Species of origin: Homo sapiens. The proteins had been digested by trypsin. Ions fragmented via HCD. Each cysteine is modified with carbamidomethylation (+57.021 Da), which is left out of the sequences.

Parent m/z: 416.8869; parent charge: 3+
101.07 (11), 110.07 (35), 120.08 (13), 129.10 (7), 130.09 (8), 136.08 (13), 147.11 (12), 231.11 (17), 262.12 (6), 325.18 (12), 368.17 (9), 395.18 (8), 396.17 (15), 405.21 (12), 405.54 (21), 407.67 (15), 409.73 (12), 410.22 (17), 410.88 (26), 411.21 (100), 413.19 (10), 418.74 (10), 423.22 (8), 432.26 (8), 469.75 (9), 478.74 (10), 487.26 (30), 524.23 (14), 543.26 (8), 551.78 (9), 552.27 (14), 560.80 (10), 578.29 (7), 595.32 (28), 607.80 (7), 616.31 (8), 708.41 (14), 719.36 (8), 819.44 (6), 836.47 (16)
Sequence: QFHQLYREK, 0.99
Mods: none
Error: -1.8 ppm
Matched intensity: 79%
Source protein: Intraflagellar transport protein 27 homolog (IFT27, Q9BW83)
Order not shown by the fragments: R7-E8
Peak labels:
101.07,a1+
110.07,immonium H
120.08,immonium F
129.10,y1-H2O+
130.09,y1-NH3+
136.08,immonium Y
147.11,y1+
262.12,b4-H2O++
325.18,y7+++
395.18,b3-H2O+
396.17,b3-NH3+
409.73,y6-H2O++
410.22,y6-NH3++
410.88,prec-H2O+++
411.21,prec-NH3+++
413.19,b3+
418.74,y6++
432.26,y3+
478.74,b7-NH3++
487.26,y7++
524.23,b4-NH3+
543.26,b8-NH3++
551.78,b8++
560.80,y8++
578.29,y4-NH3+
595.32,y4+
708.41,y5+
819.44,y6-NH3+
836.47,y6+